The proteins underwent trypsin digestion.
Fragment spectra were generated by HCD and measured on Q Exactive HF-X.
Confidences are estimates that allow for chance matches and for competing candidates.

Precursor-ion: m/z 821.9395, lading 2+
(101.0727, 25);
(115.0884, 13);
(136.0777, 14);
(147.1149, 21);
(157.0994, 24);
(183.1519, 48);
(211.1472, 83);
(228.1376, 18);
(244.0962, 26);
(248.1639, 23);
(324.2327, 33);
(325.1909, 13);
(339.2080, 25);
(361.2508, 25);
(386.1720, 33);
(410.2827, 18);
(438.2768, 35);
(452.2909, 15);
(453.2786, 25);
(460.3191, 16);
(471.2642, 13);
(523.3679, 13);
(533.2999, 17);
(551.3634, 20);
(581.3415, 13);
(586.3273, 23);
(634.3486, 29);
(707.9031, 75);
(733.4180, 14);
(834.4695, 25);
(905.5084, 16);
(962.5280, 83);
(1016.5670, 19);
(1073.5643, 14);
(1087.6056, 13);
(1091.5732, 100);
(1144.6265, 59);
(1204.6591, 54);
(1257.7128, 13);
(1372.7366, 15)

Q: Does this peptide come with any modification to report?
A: Nope.

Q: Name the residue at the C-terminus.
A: Lysine, symbol K.

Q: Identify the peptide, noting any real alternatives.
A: AAQDLGANQWQVLTK, probability 0.99

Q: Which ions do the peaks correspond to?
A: 147.1149 [y1], 248.1639 [y2], 361.2508 [y3], 460.3191 [y4], 1016.5670 [y8], 1087.6056 [y9], 1144.6265 [y10], 1257.7128 [y11], 1372.7366 [y12], 386.1720 [b4], 115.0884 [a2], 101.0727 [Q immonium]
Likely co-fragmented peptide: VGAPLIEGATVTGTVEK (2+, m/z 821.47): 157.0994 [b2], 228.1376 [b3], 325.1909 [b4], 438.2768 [b5], 533.2999 [y5], 551.3634 [b6], 634.3486 [y6], 733.4180 [y7], 834.4695 [y8], 905.5084 [y9], 962.5280 [y10], 1091.5732 [y11], 1204.6591 [y12]